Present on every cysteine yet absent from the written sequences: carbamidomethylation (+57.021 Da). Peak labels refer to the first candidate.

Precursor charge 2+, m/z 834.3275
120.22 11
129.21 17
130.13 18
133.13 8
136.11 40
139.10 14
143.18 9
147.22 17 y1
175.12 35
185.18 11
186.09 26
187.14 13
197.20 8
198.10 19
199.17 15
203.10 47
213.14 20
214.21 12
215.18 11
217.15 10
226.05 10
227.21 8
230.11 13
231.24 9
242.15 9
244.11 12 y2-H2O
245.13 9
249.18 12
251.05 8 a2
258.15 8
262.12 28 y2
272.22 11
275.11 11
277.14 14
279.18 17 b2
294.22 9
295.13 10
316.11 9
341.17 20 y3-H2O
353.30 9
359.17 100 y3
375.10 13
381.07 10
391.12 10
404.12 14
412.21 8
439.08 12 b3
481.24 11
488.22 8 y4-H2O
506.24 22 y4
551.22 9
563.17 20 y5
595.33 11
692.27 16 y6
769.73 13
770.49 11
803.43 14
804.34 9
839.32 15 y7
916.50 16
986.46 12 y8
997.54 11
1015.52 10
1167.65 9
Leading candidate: MM[Oxidation]CNEFFEGFPDK (60%); alternatively M[Oxidation]MCNEFFEGFPDK (40%)
Same sequence; the site is what is uncertain.
Precursor neutral mass: 1666.640 Da

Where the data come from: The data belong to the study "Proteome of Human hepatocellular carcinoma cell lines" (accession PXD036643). Sample from Homo sapiens. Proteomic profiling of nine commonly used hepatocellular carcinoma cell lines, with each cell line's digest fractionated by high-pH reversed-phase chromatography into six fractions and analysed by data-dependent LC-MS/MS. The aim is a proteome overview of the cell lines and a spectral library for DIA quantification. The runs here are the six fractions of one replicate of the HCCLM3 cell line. Experimental condition: run type: fraction series; strain: HCCLM3; material: cultured cells; health: hepatocellular carcinoma; medium: DMEM with 10% fetal bovine serum; extract: whole-cell lysate tryptic peptides, high-pH reversed-phase fractionated; fraction: 4. Protein digestion was performed with trypsin. Fragmentation by HCD; spectra measured on Q Exactive HF. The fragment scans are low resolution (about ±0.5 m/z).